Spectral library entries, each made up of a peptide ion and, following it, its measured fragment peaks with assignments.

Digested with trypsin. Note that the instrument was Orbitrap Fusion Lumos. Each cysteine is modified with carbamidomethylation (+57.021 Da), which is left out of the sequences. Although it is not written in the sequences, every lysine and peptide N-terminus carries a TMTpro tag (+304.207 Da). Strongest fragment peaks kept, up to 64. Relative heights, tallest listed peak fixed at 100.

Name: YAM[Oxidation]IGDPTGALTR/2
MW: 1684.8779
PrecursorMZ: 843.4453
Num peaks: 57
175.119 3 y1+
226.822 4
230.170 1
233.179 1
259.140 2 y2-NH3+
305.214 2 cleaved tag
327.166 2 int PTGA
439.281 1
440.249 1 int PTGAL
440.284 6 a1+
467.276 2
468.278 9 b1+
517.309 3 y5+
538.312 2
539.315 6 b2+
601.329 1 y6-NH3+
622.352 3 b3-CH4SO+
626.328 1
653.371 1
671.381 2
680.428 1
681.425 4
686.352 2 b3+
697.399 2 y7-H2O+
698.383 3 y7-NH3+
713.393 2
715.409 100 y7+
735.435 2 b4-CH4SO+
783.415 4
790.422 1
799.436 1 b4+
802.440 1
810.945 16
811.446 67 parent-CH4SO++
835.932 3
887.456 4 y9+
906.482 6
907.484 20 b6-CH4SO+
970.477 3
971.482 10 b6+
1000.542 3 y10+
1083.579 4 y11-CH4SO+
1154.616 6 y12-CH4SO+
1218.615 2 y12+
1317.681 2
1389.710 2
1392.721 1 b11-H2O+
1443.722 2
1460.749 15
1461.747 16
1464.756 7
1466.767 8
1489.740 1
1524.746 5
1525.742 5
1528.754 2
1530.767 3
Estimated probability: 0.99

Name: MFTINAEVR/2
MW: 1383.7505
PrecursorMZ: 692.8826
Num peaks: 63
175.119 17 y1+
226.810 2
226.826 11
228.134 2
230.169 4
233.180 2
257.160 4 y2-NH3+
274.187 37 y2+
305.214 4 cleaved tag
315.128 3 int NAE
323.226 1
329.181 1 int TIN
334.672 2
368.192 2
390.226 4
399.231 3
403.228 1 y3+
408.260 4 a1+
414.195 1 int NAEV
436.255 15 b1+
447.247 1
451.320 2
456.252 3 y4-H2O+
474.267 4 y4+
491.771 6
511.247 1
552.367 2
555.327 2 a2+
571.282 5 y5-NH3+
583.323 10 b2+
588.309 3 y5+
666.361 5 b3-H2O+
670.866 3
683.877 3 parent-H2O++
684.370 21 b3+
686.349 4
701.395 4 y6+
753.428 1
754.426 2
769.459 2 a4+
779.447 2 b4-H2O+
797.454 12 b4+
802.440 7 y7+
810.390 1
911.496 10 b5+
949.507 15 y8+
950.522 3
982.535 7 b6+
1055.522 1
1080.547 6
1083.586 1 a7+
1094.544 2 b7-NH3+
1111.577 14 b7+
1152.580 6
1155.592 8
1179.592 3
1185.613 3
1206.595 10
1212.613 9
1223.620 100
1227.627 40
1229.637 79
1251.614 7
Estimated probability: 0.99

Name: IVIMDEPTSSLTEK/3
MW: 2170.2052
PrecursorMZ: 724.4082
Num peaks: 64
171.112 10 int PT-CO
199.107 13 int PT
201.123 3 int SL
226.813 13
226.829 17
230.170 7
243.109 4
245.076 6 int DE
247.074 7 int MD
250.118 8
268.129 10 int PTS-H2O
286.139 4 int PTS
305.214 10 cleaved tag
337.150 21
344.172 12
355.160 8
359.706 11
360.158 6 int IMD
364.132 6
376.116 5 int MDE
390.303 9 a1+
395.225 6
418.299 29 b1+
432.259 3 y5-H2O++
450.235 3
450.317 3
451.320 69 y1+
452.246 5
501.779 12
517.367 49 b2+
548.298 14
550.780 5
552.365 29
562.352 9 y2-H2O+
580.363 43 y2+
583.832 4 y8++
630.385 4
630.450 69 b3+
661.385 14
663.401 3 y3-H2O+
665.452 9
681.410 81 y3+
687.383 3
691.393 3
718.404 17 parent-H2O+++
761.493 20 b4+
789.438 17
794.495 17 y4+
863.519 3 y5-H2O+
876.518 48 b5+
881.529 11 y5+
903.482 12
925.537 3
942.560 7
968.557 7 y6+
977.565 10 a6+
1005.560 100 b6+
1069.608 5 y7+
1117.579 20
1166.670 3 y8+
1286.682 6
1290.695 5 b9+
1359.715 3 b10-H2O+
1360.717 3 b10-H2O+ 13C
Estimated probability: 0.99

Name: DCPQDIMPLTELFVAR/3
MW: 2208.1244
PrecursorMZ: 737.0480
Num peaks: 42
115.087 8
183.149 4
226.119 7 int PQ
226.822 84
248.328 4
324.118 20
341.144 36 int PQD
345.222 6 y3+
347.679 10
353.330 4
382.654 4
395.965 4
403.196 6
417.558 4
420.242 17 b1+
440.606 4
441.233 6 int PLTE
451.322 5
460.708 15
474.531 4
492.291 6 y4+
501.173 4 int CPQD
552.276 11 a2+
554.318 5 int PLTEL
580.271 100 b2+
605.377 13 y5+
677.374 4
734.420 5 y6+
805.389 5 b4+
806.381 6
835.469 16 y7+
920.407 63 b5+
948.553 7 y8+
961.362 4
1028.595 4
1033.491 15 b6+
1045.602 79 y9+
1155.991 5
1176.644 16 y10+
1525.467 5
1772.403 5
2177.013 6
Estimated probability: 0.99

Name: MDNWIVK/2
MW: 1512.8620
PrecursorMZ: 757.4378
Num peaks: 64
226.816 31
226.831 9
230.170 35
233.178 17
305.214 28 cleaved tag
306.692 12
320.690 25
356.208 21
388.288 9
390.303 9
406.261 13
408.258 14 a1+
414.213 5 int NWI
416.157 7 int DNW
418.296 18
435.250 5
436.253 29 b1+
449.246 5
451.319 100 y1+
518.311 34
522.356 5
530.779 5
532.340 5
550.387 85 y2+
551.281 69 b2+
563.327 11
632.890 4
637.327 6 a3+
654.342 10
663.471 46 y3+
665.323 49 b3+
680.414 4
689.343 4
748.433 6 parent-H2O++
748.923 19 parent-NH3++
823.408 53 a4+
835.425 8
849.552 23 y4+
851.402 99 b4+
936.492 15 a5+
946.571 4 y5-NH3+
947.462 7 b5-NH3+
951.542 4
963.482 5
963.593 31 y5+
964.485 86 b5+
995.510 8
996.512 16
1046.525 5 b6-NH3+
1063.553 55 b6+
1078.619 18 y6+
1095.526 9
1096.522 21
1127.561 6
1209.638 11
1240.646 4
1281.689 13
1284.685 16
1335.699 15
1341.714 12
1352.724 92
1354.685 41
1356.724 89
1358.732 82
Estimated probability: 0.99